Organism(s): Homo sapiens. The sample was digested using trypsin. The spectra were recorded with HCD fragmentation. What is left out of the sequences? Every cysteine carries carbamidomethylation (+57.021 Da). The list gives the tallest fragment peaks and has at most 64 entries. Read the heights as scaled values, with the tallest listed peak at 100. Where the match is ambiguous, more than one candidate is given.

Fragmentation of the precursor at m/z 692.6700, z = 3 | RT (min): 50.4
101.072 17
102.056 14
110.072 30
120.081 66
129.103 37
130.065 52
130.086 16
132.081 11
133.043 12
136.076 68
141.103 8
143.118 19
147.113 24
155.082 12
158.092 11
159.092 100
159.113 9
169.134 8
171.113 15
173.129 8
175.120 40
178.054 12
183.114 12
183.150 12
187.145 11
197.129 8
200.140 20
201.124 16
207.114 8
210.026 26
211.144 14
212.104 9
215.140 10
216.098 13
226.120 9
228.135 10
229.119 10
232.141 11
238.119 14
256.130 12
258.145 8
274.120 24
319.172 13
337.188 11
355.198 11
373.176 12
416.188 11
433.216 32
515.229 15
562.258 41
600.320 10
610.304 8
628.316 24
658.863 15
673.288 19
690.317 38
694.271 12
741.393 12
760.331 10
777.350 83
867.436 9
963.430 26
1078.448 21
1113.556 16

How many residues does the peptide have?
The peptide has 19 residues.

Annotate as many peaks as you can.
- 175.120: y1 +R
- 232.141: y2 +G
- 319.172: y3 +S
- 433.216: y4 +N
- 562.258: y5 +E
- 690.317: y6 +Q
- 777.350: y7 +S
- 963.430: y8 +W
- 1078.448: y9 +D
- 155.082: b2 +PG
- 256.130: b3 +T
- 355.198: b4 +V
- 515.229: b5 +C
- 628.316: b6 +L
- 741.393: b7 +L
- 1113.556: b11
- 158.092: y1-NH3
- 416.188: y4-NH3
- 673.288: y6-NH3
- 238.119: b3-H2O
- 337.188: b4-H2O
- 610.304: b6-H2O
- 867.436: b9-H2O
- 228.135: a3
- 600.320: a6
- 143.118: GL-CO internal
- 171.113: GL internal
- 173.129: TV-CO internal
- 183.114: TV-H2O internal
- 201.124: TV internal
- 216.098: SQ internal
- 229.119: LD internal
- 258.145: GTV internal
- 274.120: CL internal
- 101.072: Q immonium
- 102.056: E immonium
- 133.043: C(cam) immonium
- 159.092: W immonium

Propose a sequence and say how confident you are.
- PGTVCLLSGLDWSQENSGR (prob. 90%)

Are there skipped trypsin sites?
The peptide contains none.